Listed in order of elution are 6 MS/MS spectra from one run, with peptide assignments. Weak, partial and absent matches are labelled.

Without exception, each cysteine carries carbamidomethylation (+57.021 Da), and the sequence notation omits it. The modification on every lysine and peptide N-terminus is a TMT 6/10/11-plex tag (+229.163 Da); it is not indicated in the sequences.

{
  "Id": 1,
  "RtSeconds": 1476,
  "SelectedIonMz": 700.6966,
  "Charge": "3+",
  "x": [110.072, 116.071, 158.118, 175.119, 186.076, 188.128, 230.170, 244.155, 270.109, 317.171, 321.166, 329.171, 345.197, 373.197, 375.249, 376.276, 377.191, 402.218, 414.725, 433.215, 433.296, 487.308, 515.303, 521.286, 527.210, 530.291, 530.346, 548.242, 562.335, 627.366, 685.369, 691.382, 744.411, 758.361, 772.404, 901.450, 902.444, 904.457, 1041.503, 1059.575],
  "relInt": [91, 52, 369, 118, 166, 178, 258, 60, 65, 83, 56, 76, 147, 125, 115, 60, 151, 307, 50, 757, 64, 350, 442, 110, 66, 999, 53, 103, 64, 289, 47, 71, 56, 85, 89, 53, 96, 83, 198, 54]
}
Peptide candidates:
1. DGIP[+15.9949]GSPGDPGKDGGSGR [likely]
Marked peaks:
| m/z | ion |
|---|---|
| 175.119 | y1+ |
| 433.215 | y5+ |
| 548.242 | y6+ |
| 1059.575 | y9+ |
| 530.291 | y9++ |
| 345.197 | b1+ |
| 402.218 | b2+ |
| 515.303 | b3+ |
| 685.369 | b5+ |
| 772.404 | b6+ |
| 1041.503 | b9+ |
| 521.286 | y9-H2O++ |
| 487.308 | a3+ |
| 744.411 | a6+ |
| 270.109 | int(PGD) |
| 527.210 | int(P[+15.9949]GSPGD) |
| 627.366 | int(DPGK) |
| 230.170 | cleaved tag |

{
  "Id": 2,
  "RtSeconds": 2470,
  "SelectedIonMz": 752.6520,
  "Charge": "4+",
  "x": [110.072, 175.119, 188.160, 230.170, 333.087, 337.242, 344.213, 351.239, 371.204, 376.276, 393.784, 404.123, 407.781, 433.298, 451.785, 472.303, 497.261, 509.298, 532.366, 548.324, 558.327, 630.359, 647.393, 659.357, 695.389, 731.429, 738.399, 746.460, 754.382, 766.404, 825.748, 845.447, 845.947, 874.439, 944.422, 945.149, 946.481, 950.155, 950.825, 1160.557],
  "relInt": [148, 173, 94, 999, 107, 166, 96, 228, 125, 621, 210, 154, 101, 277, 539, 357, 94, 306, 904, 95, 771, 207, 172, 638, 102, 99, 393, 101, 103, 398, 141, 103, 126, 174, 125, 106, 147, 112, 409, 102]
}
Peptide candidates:
1. NKLEGDSDVDSELEDRVDGVK isolated at M+1 [confident]
Modifications: only the fixed ones
Chemical formula: C118[13C]12H215N30[15N]3O47
Marked peaks:
| m/z | ion |
|---|---|
| 376.276 | y1+ |
| 532.366 | y3+ |
| 647.393 | y4+ |
| 746.460 | y5+ |
| 451.785 | y6++ |
| 509.298 | y7++ |
| 630.359 | y9++ |
| 738.399 | y11++ |
| 845.447 | y13++ |
| 946.481 | y15++ |
| 344.213 | b1+ |
| 351.239 | b2++ |
| 407.781 | b3++ |
| 472.303 | b4++ |
| 558.327 | b6++ |
| 659.357 | b8++ |
| 766.404 | b10++ |
| 874.439 | b12++ |
| 754.382 | b16+++ |
| 825.748 | b18+++ |
| 371.204 | int(DRV) |
| 230.170 | cleaved tag |
| 845.947 | y13++ M+1 |

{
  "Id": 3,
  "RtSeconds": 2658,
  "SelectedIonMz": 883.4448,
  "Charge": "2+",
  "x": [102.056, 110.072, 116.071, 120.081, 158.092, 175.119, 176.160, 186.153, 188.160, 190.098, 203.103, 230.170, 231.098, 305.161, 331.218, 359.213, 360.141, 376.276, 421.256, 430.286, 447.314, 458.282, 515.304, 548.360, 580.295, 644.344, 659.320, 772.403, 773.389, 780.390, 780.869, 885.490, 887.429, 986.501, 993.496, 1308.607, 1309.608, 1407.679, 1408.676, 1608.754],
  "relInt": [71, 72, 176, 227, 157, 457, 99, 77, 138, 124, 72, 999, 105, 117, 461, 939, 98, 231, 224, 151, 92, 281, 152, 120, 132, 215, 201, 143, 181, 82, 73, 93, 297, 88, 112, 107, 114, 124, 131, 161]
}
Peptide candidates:
1. EVGEENVSE[+14.0157]EVFR [possible]
2. EVGEENVSEE[+14.0157]VFR [possible]
The peaks do not settle the modification site.
Marked peaks, taking the likeliest candidate:
| m/z | ion |
|---|---|
| 175.119 | y1+ |
| 421.256 | y3+ |
| 780.390 | y6+ |
| 993.496 | y8+ |
| 1308.607 | y11+ |
| 1407.679 | y12+ |
| 359.213 | b1+ |
| 458.282 | b2+ |
| 515.304 | b3+ |
| 644.344 | b4+ |
| 773.389 | b5+ |
| 887.429 | b6+ |
| 986.501 | b7+ |
| 158.092 | y1-NH3+ |
| 305.161 | y2-NH3+ |
| 331.218 | a1+ |
| 430.286 | a2+ |
| 203.103 | int(SE[+14.0157]-CO) |
| 231.098 | int(SE[+14.0157]) |
| 360.141 | int(SE[+14.0157]E) |
| 102.056 | immonium E |
| 120.081 | immonium F |
| 230.170 | cleaved tag |
| 1309.608 | y11+ M+1 |
| 1408.676 | y12+ M+1 |

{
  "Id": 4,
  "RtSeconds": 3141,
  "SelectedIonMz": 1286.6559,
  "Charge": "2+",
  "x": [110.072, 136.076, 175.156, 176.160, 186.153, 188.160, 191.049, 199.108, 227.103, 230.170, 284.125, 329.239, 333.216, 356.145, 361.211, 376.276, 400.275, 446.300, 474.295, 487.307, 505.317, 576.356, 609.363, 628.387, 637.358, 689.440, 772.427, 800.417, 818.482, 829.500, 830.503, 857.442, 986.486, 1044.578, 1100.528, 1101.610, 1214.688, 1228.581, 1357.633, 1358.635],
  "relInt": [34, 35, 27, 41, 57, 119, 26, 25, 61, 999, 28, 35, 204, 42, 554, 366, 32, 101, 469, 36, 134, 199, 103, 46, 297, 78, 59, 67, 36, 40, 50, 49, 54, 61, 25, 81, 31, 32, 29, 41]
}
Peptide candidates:
1. MLYYGENQELGPEEIAEK isolated at M+1 [confident]
Modifications: only the fixed ones
Chemical formula: C109[13C]8H181N23[15N]2O37S
Marked peaks:
| m/z | ion |
|---|---|
| 376.276 | y1+ |
| 505.317 | y2+ |
| 576.356 | y3+ |
| 689.440 | y4+ |
| 818.482 | y5+ |
| 1044.578 | y7+ |
| 1214.688 | y9+ |
| 361.211 | b1+ |
| 474.295 | b2+ |
| 637.358 | b3+ |
| 800.417 | b4+ |
| 857.442 | b5+ |
| 986.486 | b6+ |
| 1100.528 | b7+ |
| 1228.581 | b8+ |
| 1357.633 | b9+ |
| 487.307 | y2-H2O+ |
| 333.216 | a1+ |
| 446.300 | a2+ |
| 609.363 | a3+ |
| 772.427 | a4+ |
| 199.108 | int(PE-CO) |
| 227.103 | int(PE) |
| 284.125 | int(GPE) |
| 356.145 | int(PEE) |
| 136.076 | immonium Y |
| 230.170 | cleaved tag |
| 1358.635 | b9+ M+1 |

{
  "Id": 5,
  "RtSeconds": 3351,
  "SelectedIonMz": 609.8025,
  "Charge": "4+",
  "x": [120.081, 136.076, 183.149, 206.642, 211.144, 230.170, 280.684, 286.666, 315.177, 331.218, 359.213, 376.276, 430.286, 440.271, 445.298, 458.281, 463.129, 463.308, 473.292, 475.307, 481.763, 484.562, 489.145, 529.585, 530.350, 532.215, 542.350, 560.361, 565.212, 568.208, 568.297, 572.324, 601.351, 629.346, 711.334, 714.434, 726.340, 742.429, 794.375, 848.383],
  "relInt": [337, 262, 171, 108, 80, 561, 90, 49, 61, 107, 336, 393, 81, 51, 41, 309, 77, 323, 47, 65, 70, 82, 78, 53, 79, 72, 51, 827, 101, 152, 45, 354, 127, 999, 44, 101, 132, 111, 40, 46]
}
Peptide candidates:
1. EVNGLPIMESNYFDPSK plus a calcium ion in place of two protons (+37.947 Da), site not determined [probable]
Marked peaks:
| m/z | ion |
|---|---|
| 376.276 | y1+ |
| 463.308 | y2+ |
| 560.361 | y3+ |
| 280.684 | y3++ |
| 359.213 | b1+ |
| 458.281 | b2+ |
| 572.324 | b3+ |
| 629.346 | b4+ |
| 742.429 | b5+ |
| 445.298 | y2-H2O+ |
| 542.350 | y3-H2O+ |
| 440.271 | b2-H2O+ |
| 331.218 | a1+ |
| 430.286 | a2+ |
| 601.351 | a4+ |
| 714.434 | a5+ |
| 183.149 | int(LP-CO) |
| 211.144 | int(LP) |
| 120.081 | immonium F |
| 136.076 | immonium Y |
| 230.170 | cleaved tag |

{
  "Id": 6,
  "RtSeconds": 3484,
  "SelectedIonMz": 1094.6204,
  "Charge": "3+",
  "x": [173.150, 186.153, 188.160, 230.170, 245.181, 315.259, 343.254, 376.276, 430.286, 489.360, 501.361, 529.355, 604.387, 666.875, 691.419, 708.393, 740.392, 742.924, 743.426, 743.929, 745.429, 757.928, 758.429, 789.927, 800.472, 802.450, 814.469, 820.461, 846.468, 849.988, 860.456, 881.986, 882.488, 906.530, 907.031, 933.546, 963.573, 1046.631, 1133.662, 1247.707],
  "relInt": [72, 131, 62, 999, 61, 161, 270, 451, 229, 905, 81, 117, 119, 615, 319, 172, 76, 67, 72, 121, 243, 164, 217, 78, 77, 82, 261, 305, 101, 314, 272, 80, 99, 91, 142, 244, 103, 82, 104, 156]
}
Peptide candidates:
1. LSVTDDKDM[+15.9949]VLALRN[+0.9840]SLIESDLK isolated at M+2 [possible]
2. LSVTDDKDM[+15.9949]VLALRNSLIESDLK isolated at M+3 [unlikely]
The extra dalton could be deamidation or an isotope peak.
Marked peaks, taking the likeliest candidate:
| m/z | ion |
|---|---|
| 376.276 | y1+ |
| 489.360 | y2+ |
| 245.181 | y2++ |
| 604.387 | y3+ |
| 691.419 | y4+ |
| 820.461 | y5+ |
| 933.546 | y6+ |
| 1046.631 | y7+ |
| 1133.662 | y8+ |
| 343.254 | b1+ |
| 430.286 | b2+ |
| 529.355 | b3+ |
| 745.429 | b5+ |
| 860.456 | b6+ |
| 666.875 | b8++ |
| 740.392 | b9++ |
| 789.927 | b10++ |
| 846.468 | b11++ |
| 881.986 | b12++ |
| 802.450 | y5-H2O+ |
| 315.259 | a1+ |
| 501.361 | a3+ |
| 230.170 | cleaved tag |
| 882.488 | b12++ M+1 |

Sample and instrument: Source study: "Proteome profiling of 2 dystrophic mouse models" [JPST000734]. Species: Mus musculus. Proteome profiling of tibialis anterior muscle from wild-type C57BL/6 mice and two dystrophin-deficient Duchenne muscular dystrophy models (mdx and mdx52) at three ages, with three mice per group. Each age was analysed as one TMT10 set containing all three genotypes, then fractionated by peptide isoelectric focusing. Proteolysis was carried out with trypsin. Precursors were fragmented using HCD; instrument: Q Exactive.